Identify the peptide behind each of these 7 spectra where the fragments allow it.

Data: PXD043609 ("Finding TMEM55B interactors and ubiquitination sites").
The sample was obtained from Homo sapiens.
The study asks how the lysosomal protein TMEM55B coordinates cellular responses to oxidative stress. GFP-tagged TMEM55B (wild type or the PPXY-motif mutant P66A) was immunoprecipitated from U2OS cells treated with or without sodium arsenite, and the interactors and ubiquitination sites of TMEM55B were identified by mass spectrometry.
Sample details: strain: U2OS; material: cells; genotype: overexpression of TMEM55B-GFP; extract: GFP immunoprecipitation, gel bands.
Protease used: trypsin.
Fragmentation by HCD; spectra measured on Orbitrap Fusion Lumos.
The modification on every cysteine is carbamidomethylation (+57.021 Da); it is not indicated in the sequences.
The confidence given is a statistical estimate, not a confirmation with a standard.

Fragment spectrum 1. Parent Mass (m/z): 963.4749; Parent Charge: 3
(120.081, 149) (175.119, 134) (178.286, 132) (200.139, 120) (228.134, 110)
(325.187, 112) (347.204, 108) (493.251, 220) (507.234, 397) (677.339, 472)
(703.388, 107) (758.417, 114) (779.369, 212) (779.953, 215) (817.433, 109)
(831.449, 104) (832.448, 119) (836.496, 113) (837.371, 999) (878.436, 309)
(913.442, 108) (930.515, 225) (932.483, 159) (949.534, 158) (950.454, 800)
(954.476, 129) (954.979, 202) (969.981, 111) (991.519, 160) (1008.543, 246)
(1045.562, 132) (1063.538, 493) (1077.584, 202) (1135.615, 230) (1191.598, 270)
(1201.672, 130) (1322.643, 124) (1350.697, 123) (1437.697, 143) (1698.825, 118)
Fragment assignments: 120.081 is imm F, 175.119 is y1, 200.139 is int(LN-CO), 228.134 is int(LN), 325.187 is int(PLN), 347.204 is y3, 493.251 is b5, 507.234 is y4, 677.339 is y6, 703.388 is b7, 817.433 is b8, 837.371 is y7, 913.442 is b16++, 930.515 is b9, 950.454 is y8, 969.981 is b17++, 1063.538 is y9, 1077.584 is b10, 1191.598 is y10, 1322.643 is y11, 1350.697 is b12
ID: GHLGQPLNIFCLTDMQLICGICATR [99%]

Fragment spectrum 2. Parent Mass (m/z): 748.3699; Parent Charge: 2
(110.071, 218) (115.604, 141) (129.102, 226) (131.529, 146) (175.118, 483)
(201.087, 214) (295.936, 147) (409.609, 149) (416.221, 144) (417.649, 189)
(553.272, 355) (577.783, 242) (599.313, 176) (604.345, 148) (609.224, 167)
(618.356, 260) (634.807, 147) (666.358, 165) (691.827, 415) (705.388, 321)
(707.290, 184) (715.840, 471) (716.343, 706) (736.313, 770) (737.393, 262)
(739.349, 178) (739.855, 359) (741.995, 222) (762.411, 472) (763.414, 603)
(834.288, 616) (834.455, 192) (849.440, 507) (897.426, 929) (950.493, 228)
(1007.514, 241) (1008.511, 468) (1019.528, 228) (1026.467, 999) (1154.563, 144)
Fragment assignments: 175.118 is y1, 553.272 is y4, 577.783 is y9++, 599.313 is b5, 634.807 is y10++, 666.358 is y5, 691.827 is y11++, 737.393 is y6, 739.855 is parent-NH3++, 897.426 is y7, 1026.467 is y8, 1154.563 is y9
ID: INNKECAIYTNR [99%]

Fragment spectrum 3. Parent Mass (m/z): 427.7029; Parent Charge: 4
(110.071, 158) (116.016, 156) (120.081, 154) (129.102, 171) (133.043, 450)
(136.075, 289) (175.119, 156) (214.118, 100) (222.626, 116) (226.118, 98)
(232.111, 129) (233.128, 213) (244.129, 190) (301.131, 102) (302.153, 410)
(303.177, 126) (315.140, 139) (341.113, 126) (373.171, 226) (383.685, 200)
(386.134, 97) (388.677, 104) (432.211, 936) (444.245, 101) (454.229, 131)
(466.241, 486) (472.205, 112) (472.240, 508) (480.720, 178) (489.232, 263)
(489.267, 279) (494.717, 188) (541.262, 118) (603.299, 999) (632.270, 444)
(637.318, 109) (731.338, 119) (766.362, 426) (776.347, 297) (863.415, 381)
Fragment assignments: 110.071 is imm H, 133.043 is imm C(cam), 136.075 is imm Y, 175.119 is y1, 214.118 is int(VN), 226.118 is b2-H2O, 244.129 is b2, 301.131 is int(YH), 302.153 is y4++, 303.177 is y2, 373.171 is b3, 383.685 is y5++, 432.211 is y6++, 444.245 is a4, 454.229 is b4-H2O, 466.241 is y3, 472.240 is b4, 480.720 is y7-NH3++, 489.232 is y7++, 603.299 is y4, 632.270 is b5, 731.338 is b6, 766.362 is y5, 863.415 is y6
ID: KDEVCVNPYHYQR [99%]

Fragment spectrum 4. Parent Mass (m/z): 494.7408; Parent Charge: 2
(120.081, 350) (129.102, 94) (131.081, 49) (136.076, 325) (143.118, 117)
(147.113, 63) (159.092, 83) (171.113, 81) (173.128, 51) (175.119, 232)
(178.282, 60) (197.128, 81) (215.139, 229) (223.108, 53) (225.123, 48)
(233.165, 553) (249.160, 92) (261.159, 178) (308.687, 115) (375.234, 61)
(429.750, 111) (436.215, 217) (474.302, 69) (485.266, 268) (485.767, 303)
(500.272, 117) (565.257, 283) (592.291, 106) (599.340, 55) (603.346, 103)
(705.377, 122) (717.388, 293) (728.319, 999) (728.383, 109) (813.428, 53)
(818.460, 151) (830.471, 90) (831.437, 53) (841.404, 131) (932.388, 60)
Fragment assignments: 120.081 is imm F, 136.076 is imm Y, 175.119 is y1, 233.165 is a2, 261.159 is b2, 436.215 is y4, 565.257 is y5, 728.319 is y6, 841.404 is y7
ID: FLYESSSR [99%]

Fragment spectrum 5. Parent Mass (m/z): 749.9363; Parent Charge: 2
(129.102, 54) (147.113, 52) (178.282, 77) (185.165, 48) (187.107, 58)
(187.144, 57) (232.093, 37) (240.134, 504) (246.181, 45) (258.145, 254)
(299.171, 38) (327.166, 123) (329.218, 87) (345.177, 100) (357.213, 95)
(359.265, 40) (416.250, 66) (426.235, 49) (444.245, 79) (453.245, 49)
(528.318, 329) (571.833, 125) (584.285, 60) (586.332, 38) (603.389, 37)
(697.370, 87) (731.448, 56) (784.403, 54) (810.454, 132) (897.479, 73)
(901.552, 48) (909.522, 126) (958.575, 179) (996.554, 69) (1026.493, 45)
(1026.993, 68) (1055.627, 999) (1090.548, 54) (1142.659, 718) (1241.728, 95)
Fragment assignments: 129.102 is y1-H2O, 147.113 is y1, 187.107 is int(VS), 240.134 is b3-H2O, 246.181 is y2, 258.145 is b3, 299.171 is int(GLQ), 329.218 is a4, 357.213 is b4, 359.265 is y3, 416.250 is a5, 426.235 is b5-H2O, 444.245 is b5, 453.245 is int(PGGLQ), 528.318 is y10++, 571.833 is y11++, 584.285 is int(PGGLQM), 603.389 is y5, 731.448 is y6, 901.552 is y8, 958.575 is y9, 1055.627 is y10, 1142.659 is y11, 1241.728 is y12
ID: GSLVSPGGLQMLLVK [99%]

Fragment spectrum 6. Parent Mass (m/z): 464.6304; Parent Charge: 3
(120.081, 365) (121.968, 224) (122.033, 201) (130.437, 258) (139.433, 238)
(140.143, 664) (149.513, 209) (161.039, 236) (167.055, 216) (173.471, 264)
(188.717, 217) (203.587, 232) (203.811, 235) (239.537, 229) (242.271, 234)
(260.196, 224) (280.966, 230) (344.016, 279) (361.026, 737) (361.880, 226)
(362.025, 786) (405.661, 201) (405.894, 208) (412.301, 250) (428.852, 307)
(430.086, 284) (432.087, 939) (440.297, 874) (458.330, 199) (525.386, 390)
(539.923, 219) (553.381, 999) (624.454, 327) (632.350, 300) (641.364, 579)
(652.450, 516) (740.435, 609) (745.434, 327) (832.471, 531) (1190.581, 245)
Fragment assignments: 120.081 is imm F, 260.196 is y2, 412.301 is a4, 440.297 is b4, 525.386 is a5, 553.381 is b5, 624.454 is a6, 641.364 is y5, 652.450 is b6, 740.435 is y6
ID: RLGILVVFSFIK [90%]

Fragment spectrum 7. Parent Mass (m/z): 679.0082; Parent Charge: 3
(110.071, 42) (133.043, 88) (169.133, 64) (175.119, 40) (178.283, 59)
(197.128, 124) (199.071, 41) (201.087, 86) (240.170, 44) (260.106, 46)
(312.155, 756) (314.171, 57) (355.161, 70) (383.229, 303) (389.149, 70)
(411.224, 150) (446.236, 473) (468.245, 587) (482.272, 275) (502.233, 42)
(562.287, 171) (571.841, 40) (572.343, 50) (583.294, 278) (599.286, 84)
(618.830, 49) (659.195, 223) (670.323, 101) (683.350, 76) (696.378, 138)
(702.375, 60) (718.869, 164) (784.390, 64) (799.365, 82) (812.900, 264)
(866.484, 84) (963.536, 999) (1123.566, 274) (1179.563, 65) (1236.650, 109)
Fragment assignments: 175.119 is y1, 562.287 is y11++, 618.830 is y12++, 683.350 is y13++, 1123.566 is y11, 1236.650 is y12
ID: VTPVEGSEIGSETLSISSSR [60%]